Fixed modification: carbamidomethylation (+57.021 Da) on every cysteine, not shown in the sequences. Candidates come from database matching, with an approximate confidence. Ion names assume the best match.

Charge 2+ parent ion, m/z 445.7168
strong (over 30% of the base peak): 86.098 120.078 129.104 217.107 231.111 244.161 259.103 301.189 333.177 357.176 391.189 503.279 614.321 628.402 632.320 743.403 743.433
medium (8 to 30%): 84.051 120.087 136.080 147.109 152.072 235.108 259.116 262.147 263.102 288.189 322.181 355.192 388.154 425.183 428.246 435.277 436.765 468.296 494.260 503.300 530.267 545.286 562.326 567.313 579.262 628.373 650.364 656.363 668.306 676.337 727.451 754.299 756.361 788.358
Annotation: 147.109 = y1+, 333.177 = y3+, 503.279 = y5+, 632.320 = y6+, 259.103 = b2+, 388.154 = b3+, 428.246 = y4-H2O+, 614.321 = y6-H2O+, 231.111 = a2+, 357.176 = int(GLAD), 86.098 = immonium L/I, 120.078 = immonium F
Best candidate: [-17.0265]-QFEGLADK
Certainty: 0.75
Alternative assignments: none of these (confidence 0.25)
Neutral mass: 889.419 Da

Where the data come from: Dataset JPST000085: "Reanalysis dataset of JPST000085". Taxon: Homo sapiens. Sample details: strain: 585A1 induced pluripotent stem cell line; material: cells. Protein cleavage by trypsin. MS instrument: TripleTOF 5600.